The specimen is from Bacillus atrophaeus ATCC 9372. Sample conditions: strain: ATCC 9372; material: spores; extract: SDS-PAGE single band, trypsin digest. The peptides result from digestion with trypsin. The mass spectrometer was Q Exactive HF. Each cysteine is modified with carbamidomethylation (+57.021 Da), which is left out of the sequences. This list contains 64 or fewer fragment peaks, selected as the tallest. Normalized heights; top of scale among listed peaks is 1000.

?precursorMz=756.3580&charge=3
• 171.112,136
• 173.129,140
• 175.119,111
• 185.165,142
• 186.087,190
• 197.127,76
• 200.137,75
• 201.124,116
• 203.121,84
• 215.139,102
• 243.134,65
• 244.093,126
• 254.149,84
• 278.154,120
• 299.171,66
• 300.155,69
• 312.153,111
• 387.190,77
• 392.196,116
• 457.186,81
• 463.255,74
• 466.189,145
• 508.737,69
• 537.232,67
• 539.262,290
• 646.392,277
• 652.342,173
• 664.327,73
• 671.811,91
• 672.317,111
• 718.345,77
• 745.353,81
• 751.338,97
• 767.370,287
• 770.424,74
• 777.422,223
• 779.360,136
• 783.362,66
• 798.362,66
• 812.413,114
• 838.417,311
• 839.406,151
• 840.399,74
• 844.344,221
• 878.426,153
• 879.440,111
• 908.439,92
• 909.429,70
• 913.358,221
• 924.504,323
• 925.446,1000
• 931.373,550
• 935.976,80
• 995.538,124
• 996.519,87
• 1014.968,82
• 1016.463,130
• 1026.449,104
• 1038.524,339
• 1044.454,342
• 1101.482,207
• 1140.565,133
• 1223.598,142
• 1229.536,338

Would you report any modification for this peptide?
Yes. To be listed: deamidation on N1.

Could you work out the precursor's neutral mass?
It is 2266.052 Da, since (m/z − 1.00728) × 3 gives that value.

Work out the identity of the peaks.
y(2): 278.154
y(3): 392.196
y(4): 539.262
y(5): 652.342
y(6): 767.370
y(7): 838.417
y(8): 925.446
y(9): 1038.524
y(11): 1223.598
y(15) 2+: 812.413
b(3): 244.093
b(8): 844.344
b(9): 931.373
b(9) 2+: 466.189
b(10): 1044.454
b(11): 1101.482
b(12): 1229.536
b(13) 2+: 671.811
b(9)-H2O: 913.358
b(9)-H2O 2+: 457.186
b(10)-H2O: 1026.449
a(10): 1016.463
int IG: 171.112
int SI-CO: 173.129
int GQ: 186.087
int SI: 201.124
int IGQ: 299.171
int ADI: 300.155
int ESIG: 387.190
b(13) 2+ isotope: 672.317

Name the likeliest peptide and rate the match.
N[Deamidated]GAEDRAESIGQLSADIFNMK
P(correct): 98%

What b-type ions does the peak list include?
b3, b8, b9, b10, b11, b12 and b13.

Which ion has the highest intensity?
At m/z 925.446: y(8), corresponding to the last 8 residues (SADIFNMK), charge 1+.